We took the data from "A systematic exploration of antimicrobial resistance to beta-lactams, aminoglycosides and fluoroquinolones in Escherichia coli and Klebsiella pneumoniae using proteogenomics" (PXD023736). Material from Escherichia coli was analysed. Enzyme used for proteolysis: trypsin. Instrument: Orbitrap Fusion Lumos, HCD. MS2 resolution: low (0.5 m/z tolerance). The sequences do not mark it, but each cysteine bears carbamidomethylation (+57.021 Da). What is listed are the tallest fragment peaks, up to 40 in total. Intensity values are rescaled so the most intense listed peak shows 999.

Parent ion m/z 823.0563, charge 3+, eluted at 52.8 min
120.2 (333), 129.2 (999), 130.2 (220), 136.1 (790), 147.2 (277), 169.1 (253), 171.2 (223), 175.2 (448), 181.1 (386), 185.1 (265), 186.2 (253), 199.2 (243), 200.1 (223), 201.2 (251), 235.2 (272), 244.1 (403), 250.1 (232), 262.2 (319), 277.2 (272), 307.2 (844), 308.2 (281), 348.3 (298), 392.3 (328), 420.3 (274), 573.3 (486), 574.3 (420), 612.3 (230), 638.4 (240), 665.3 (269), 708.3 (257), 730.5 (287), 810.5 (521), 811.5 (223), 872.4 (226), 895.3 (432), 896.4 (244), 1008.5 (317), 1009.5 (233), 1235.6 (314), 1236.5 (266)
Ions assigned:
m/z 307.2: b5^2+
m/z 136.1: Y immonium
m/z 175.2: y1
m/z 895.3: y7
m/z 244.1: b2-H2O
m/z 120.2: F immonium
m/z 262.2: b2
m/z 1008.5: y8
m/z 730.5: b12^2+ or y12-H2O^2+
m/z 665.3: y5
m/z 896.4: y7 isotope
Best match: NM[+15.9949]STYVDYKIN[+0.9840]LLDDNQFTR - uncertain; NM[+15.9949]STYVDYKINLLDDNQFTR at M+1 - outside chance
The extra dalton could be deamidation or an isotope peak.